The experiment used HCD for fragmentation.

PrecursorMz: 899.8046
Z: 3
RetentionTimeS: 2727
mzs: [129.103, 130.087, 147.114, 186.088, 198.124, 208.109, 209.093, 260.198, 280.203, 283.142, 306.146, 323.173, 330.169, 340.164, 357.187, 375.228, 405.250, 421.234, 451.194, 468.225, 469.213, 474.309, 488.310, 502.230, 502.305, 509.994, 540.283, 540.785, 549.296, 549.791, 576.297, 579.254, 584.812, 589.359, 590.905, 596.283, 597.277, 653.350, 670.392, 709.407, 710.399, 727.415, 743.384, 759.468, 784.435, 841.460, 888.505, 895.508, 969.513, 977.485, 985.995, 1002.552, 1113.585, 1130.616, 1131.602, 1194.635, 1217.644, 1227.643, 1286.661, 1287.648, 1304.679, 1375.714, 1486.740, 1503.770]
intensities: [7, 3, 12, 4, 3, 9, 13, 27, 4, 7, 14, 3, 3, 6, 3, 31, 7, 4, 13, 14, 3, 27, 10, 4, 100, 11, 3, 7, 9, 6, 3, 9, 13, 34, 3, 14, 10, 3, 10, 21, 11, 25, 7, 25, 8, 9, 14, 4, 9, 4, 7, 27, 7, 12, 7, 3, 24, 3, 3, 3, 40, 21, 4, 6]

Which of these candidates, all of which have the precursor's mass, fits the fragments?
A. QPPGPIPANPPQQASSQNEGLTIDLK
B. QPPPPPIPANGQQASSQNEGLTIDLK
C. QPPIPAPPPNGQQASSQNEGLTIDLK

Choose B, QPPPPPIPANGQQASSQNEGLTIDLK.

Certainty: almost certain
Assigned peaks:
ion	m/z
PPPPI internal	502.305
y12+	1304.679
y5+	589.359
y3+	375.228
y2+	260.198
y9+	1002.552
y7+	759.468
b7+	727.415
y11+	1217.644
y13+	1375.714
b7-H2O+	709.407
PANGQQ internal	596.283
PANGQ internal	468.225
y8+	888.505
b3-NH3+	306.146
b2-NH3+	209.093
y1+	147.114
y10+	1130.616
b7-NH3+	710.399
y4+	488.310
b2-H2O+	208.109
y14-H2O++	743.384
y10-NH3+	1113.585
PAN internal	283.142
y19++	985.995
y1-H2O+	129.103
PPPI internal	405.250
PANG internal	340.164
y14+	1503.770
y14-NH3+	1486.740
b9+	895.508
AN internal	186.088
y19-NH3++	977.485
b12+	1194.635
a2+	198.124
TID internal	330.169
y12-NH3+	1287.648
y24-H2O++	1227.643
b3+	323.173
y1-NH3+	130.087
y12-H2O+	1286.661